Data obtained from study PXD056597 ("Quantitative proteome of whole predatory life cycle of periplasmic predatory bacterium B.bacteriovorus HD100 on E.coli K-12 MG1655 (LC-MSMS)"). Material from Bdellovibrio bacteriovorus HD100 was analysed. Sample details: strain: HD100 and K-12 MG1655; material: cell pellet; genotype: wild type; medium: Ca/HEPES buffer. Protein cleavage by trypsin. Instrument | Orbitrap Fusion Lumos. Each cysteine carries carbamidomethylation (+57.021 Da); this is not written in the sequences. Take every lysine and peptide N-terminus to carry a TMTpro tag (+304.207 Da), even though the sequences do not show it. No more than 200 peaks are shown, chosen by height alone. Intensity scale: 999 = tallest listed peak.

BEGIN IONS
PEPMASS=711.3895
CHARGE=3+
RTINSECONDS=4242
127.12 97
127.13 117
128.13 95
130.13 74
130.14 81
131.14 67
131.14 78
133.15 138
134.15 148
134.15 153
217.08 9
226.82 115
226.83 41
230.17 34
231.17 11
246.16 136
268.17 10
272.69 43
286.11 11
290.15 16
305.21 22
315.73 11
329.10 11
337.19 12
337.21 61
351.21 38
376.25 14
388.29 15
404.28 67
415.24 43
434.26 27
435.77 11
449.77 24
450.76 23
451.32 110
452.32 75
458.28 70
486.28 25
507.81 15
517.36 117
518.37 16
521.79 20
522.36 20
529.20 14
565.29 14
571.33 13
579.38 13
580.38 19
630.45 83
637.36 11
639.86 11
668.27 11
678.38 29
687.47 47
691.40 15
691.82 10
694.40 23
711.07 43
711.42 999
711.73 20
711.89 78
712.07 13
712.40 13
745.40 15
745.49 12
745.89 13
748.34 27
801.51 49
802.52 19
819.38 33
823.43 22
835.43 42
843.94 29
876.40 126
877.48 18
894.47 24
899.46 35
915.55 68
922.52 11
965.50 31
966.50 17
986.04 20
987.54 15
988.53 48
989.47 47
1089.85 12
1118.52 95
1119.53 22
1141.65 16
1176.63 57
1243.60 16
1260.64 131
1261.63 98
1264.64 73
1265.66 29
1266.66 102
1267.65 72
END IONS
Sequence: VIIGNNVELGANCAIDR
Match confidence: confident, 99%
Alternatives: none in contention
Mass error: +4.0 ppm | Bond coverage: 12 of 16 | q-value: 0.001 | Source protein: UDP-3-O-acylglucosamine N-acyltransferase (lpxD, Q6MPA8) | Protein's organism: Bdellovibrio bacteriovorus | Observed mass: 2131.147 Da
Peaks accounted for:
y2	290.15
y6	748.34
y7	819.38
y8	876.40
y9	989.47
y10	1118.52
b1	404.28
b2	517.36
b3	630.45
b4	687.47
b5	801.51
b6	915.55
internal-GNN	286.11
intact tag	305.21
reporter ion	127.12
reporter ion	127.13
reporter ion	128.13
reporter ion	130.13
reporter ion	130.14
reporter ion	131.14
reporter ion	131.14
reporter ion	133.15
reporter ion	134.15
reporter ion	134.15
b2 M+1	518.37
b5 M+1	802.52
y10 M+1	1119.53